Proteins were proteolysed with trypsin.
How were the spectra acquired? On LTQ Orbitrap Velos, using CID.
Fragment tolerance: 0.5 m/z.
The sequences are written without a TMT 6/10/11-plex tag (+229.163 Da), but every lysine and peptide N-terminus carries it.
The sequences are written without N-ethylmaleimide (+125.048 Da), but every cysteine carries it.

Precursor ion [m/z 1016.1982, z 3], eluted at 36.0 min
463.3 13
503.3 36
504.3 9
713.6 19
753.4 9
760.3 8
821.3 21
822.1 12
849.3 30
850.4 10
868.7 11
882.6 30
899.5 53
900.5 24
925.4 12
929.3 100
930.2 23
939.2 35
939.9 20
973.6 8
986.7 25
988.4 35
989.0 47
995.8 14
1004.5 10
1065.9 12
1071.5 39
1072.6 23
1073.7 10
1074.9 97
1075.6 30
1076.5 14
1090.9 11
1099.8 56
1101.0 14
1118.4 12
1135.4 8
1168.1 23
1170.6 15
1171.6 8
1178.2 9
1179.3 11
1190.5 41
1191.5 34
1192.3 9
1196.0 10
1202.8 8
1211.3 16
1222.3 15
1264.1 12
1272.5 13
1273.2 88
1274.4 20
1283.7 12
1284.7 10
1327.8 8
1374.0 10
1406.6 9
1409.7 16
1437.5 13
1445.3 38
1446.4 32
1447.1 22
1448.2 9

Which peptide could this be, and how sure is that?
ASDTSSAPEDSEKLVGDSVSYSK
Confidence in the match: secure, 99%

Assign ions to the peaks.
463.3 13 y2
503.3 36 b3
504.3 9 b3 iso1
713.6 19 y4
753.4 9 ?
760.3 8 b6-H2O
821.3 21 y11++ or a7
822.1 12 ?
849.3 30 b7
850.4 10 b7 iso1
868.7 11 ?
882.6 30 b13++
899.5 53 y6
900.5 24 y6 iso1
925.4 12 ?
929.3 100 y13++
930.2 23 ?
939.2 35 b14++
939.9 20 ?
973.6 8 ?
986.7 25 y14++
988.4 35 b15++
989.0 47 ?
995.8 14 ?
1004.5 10 ?
1065.9 12 ?
1071.5 39 y8
1072.6 23 y8 iso1
1073.7 10 ?
1074.9 97 b17++
1075.6 30 ?
1076.5 14 ?
1090.9 11 ?
1099.8 56 y16++
1101.0 14 ?
1118.4 12 b18++
1135.4 8 y17++
1168.1 23 ?
1170.6 15 y9
1171.6 8 y9 iso1
1178.2 9 ?
1179.3 11 ?
1190.5 41 b10
1191.5 34 b10 iso1
1192.3 9 ?
1196.0 10 ?
1202.8 8 ?
1211.3 16 b20++
1222.3 15 y19++
1264.1 12 ?
1272.5 13 y20++
1273.2 88 ?
1274.4 20 ?
1283.7 12 y10
1284.7 10 y10 iso1
1327.8 8 ?
1374.0 10 y22++
1406.6 9 b12
1409.7 16 ?
1437.5 13 ?
1445.3 38 ?
1446.4 32 ?
1447.1 22 ?
1448.2 9 ?

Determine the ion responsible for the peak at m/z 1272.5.
The peak at m/z 1272.5 comes from y20++, that is, the last 20 residues (TSSAPEDSEKLVGDSVSYSK), charge 2+.

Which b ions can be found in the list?
b3, b7, b10, b12, b13, b14, b15, b17, b18 and b20.

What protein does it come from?
Sodium-dependent phosphate transporter 2 (Slc20a2, Q80UP8), residues 404 to 426.